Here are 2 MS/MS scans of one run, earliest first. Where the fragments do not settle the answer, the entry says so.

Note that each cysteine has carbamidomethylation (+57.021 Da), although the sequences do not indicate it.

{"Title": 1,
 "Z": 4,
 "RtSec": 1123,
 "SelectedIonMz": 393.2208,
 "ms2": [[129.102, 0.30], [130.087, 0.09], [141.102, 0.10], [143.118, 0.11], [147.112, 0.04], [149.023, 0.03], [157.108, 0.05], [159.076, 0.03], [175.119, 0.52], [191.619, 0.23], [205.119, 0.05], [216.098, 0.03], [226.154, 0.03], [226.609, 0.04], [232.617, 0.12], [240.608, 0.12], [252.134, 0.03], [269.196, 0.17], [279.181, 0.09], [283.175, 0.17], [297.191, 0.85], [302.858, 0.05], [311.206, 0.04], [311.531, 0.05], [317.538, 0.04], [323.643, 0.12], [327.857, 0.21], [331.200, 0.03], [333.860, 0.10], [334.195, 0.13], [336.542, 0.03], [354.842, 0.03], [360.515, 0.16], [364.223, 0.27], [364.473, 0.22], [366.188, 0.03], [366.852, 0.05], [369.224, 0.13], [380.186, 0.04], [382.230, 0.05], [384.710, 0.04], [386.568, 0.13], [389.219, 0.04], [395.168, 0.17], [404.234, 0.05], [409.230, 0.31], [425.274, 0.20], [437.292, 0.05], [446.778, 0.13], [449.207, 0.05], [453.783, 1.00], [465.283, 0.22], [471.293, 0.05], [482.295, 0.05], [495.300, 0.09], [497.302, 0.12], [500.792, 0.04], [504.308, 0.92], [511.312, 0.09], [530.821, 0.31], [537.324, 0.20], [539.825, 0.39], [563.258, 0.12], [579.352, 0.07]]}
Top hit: no reliable match

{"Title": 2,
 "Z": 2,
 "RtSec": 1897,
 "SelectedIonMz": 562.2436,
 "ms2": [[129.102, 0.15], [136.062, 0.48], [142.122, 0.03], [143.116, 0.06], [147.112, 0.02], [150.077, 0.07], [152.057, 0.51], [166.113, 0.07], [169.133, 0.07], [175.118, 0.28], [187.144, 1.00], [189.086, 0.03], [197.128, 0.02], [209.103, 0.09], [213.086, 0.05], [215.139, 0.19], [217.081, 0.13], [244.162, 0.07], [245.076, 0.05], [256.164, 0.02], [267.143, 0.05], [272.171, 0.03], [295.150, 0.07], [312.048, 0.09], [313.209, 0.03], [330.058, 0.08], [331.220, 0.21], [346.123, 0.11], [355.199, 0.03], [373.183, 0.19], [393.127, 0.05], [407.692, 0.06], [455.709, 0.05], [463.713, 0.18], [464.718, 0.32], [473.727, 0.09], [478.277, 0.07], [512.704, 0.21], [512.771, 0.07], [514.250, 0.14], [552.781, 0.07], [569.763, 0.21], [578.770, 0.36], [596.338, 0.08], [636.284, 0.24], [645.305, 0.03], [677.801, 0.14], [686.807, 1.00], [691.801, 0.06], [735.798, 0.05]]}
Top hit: unknown

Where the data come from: The sample originates from Homo sapiens. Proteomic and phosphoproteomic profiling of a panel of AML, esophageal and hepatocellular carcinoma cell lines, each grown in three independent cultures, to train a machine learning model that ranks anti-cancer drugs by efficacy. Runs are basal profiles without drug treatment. Sample conditions: material: cancer cell line. Digestion protease: trypsin. MS instrument: Q Exactive Plus.